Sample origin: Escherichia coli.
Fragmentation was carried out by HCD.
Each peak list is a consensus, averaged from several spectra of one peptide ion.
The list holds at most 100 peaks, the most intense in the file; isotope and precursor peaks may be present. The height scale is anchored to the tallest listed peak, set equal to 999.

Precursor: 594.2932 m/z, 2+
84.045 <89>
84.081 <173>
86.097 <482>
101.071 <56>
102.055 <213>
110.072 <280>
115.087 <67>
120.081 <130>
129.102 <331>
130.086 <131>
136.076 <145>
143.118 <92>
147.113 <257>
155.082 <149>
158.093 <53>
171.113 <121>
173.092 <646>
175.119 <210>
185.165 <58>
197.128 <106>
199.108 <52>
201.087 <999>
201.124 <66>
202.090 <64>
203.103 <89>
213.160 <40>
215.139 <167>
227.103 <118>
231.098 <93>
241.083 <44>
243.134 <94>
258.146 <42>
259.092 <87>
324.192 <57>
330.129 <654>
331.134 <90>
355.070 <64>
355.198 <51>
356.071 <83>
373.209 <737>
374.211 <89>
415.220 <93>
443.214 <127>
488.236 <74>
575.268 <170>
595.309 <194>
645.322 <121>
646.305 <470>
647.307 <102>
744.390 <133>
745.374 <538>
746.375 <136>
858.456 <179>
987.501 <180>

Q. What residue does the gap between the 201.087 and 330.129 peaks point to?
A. Observed 129.042, residue mass 129.043, matched to glutamate (E).

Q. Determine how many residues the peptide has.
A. 11 residues long.

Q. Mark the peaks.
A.
147.113  y1
373.209  y3
488.236  y4
575.268  y5
646.305  y6
745.374  y7
858.456  y8
987.501  y9
201.087  b2
330.129  b3
443.214  b4
129.102  y1-18
130.086  y1-17
258.146  y2-18
355.198  y3-18
173.092  a2
415.220  a4
143.118  int VA-28
171.113  int VA
185.165  int IV-28
199.108  int PE-28
213.160  int IV
215.139  int EI-28
227.103  int PE
231.098  int EE-28
241.083  int EE-18
243.134  int EI
259.092  int EE
84.045  imm E-18
84.081  imm K-17
86.097  imm L/I
102.055  imm E
202.090  b2 M+1
331.134  b3 M+1
374.211  y3 M+1
647.307  y6 M+1
746.375  y7 M+1

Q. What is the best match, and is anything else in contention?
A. AEEIVASN(+0.98)PEK 0.99

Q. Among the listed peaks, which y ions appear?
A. y1, y3, y4, y5, y6, y7, y8 and y9.

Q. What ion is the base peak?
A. Peak at m/z 201.087, assigned b2: the first 2 residues (AE), charge 1+.

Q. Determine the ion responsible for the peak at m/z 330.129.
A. The m/z 330.129 peak is b3, meaning the first 3 residues (AEE), charge 1+.

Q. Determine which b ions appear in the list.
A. b2, b3 and b4.